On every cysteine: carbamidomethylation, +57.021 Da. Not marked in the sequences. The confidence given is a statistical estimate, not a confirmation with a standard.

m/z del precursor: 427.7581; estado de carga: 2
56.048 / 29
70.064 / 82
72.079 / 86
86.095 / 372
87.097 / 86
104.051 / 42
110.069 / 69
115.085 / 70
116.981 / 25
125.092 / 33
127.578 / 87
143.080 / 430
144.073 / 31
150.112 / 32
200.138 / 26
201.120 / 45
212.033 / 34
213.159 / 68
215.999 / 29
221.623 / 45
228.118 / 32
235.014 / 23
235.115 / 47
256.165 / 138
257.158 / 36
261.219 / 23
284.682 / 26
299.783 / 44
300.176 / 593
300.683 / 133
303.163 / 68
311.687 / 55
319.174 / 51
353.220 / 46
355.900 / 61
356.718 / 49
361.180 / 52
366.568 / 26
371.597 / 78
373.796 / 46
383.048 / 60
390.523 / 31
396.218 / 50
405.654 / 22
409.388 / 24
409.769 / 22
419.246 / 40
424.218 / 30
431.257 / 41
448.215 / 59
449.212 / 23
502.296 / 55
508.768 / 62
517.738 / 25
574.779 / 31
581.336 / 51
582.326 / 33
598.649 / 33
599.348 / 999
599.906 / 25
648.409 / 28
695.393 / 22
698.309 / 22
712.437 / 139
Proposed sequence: (carb)-VLPALNGK, fair
Neutral mass: 853.502 Da
Fragment matches:
mz,ion
70.064,immonium P
72.079,immonium V
86.095,immonium L/I
115.085,a(1)
143.080,b(1)
256.165,b(2)
300.176,y(6)²⁺
353.220,b(3)
356.718,y(7)²⁺
419.246,precursor-NH3²⁺
431.257,y(4)
502.296,y(5)
582.326,y(6)-NH3
599.348,y(6)
695.393,y(7)-NH3
712.437,y(7)

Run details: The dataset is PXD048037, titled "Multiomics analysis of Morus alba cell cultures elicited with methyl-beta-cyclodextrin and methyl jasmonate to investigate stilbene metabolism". Taxon: Morus alba. Sample details: material: suspension culture cells; extract: total protein, phenol extraction, tryptic digest. The digestion used trypsin. Which instrument and fragmentation? 6550 iFunnel Q-TOF LC/MS and CID.